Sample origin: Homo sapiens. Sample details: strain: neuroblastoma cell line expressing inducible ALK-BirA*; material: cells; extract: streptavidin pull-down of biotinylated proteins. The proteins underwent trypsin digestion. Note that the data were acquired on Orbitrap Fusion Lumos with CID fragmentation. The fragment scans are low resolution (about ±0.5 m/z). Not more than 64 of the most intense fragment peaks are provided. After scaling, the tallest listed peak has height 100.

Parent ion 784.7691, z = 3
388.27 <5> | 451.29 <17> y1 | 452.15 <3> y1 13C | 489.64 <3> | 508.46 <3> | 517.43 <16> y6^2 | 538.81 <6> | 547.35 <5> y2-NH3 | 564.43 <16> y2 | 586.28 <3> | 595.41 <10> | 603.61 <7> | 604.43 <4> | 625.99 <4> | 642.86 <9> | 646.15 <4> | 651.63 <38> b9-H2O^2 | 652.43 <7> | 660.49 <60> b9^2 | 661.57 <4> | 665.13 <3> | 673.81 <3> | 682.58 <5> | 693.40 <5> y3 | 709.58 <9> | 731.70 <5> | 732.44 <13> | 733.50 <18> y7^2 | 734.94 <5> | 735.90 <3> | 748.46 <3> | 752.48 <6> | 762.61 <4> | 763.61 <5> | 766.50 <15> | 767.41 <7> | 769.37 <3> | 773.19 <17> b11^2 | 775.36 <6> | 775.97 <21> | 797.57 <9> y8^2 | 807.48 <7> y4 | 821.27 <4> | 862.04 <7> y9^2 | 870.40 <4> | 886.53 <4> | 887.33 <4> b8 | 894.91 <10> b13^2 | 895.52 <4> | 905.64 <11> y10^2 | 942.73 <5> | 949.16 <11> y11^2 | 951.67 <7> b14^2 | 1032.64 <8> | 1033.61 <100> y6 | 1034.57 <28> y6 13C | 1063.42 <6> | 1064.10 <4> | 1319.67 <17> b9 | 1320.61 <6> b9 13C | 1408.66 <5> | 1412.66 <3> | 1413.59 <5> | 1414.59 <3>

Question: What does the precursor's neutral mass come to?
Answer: 2351.285 Da, calculated as (m/z − 1.00728) × 3.

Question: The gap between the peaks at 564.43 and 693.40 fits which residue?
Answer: Gap of 128.97 observed, consistent with residue mass 129.04 for glutamate (E).

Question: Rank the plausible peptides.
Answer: IIDNSSEQK[+304.2071]PENELK[+304.2071] (firm)